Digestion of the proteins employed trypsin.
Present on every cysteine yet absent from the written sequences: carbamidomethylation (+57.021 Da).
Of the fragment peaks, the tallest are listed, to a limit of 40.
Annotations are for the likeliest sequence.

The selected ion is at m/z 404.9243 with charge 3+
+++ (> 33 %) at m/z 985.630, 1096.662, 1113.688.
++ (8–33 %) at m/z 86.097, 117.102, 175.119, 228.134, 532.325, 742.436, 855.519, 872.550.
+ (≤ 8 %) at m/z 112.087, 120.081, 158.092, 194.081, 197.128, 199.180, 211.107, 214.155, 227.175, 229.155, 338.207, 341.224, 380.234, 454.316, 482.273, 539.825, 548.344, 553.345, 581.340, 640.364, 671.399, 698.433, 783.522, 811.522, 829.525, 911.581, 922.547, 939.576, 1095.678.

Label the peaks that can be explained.
- y1+ +R, 175.12
- y4+ +PFI, 532.33
- y6++ +AR, 380.23
- y7+ +L, 872.55
- y8+ +L, 985.63
- y9+ +Q, 1113.69
- b2+ +VQ, 228.13
- y1-NH3+, 158.09
- y5-NH3+, 671.40
- y6-NH3+, 742.44
- y7-NH3+, 855.52
- y9-NH3+, 1096.66
- b2-NH3+, 211.11
- int LL-CO, 199.18
- int LL, 227.18
- int LLAR, 454.32
- imm(L/I), 86.10
- imm(R-NH3), 112.09
- imm(F), 120.08

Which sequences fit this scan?
VQLLARPFIR 99%

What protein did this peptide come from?
HECT-type E3 ubiquitin transferase (SMACR_06263, A0A8S8ZDN5), residues 206 to 215.

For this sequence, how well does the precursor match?
Calculation gives m/z 404.9240, hence an error of +0.7 ppm.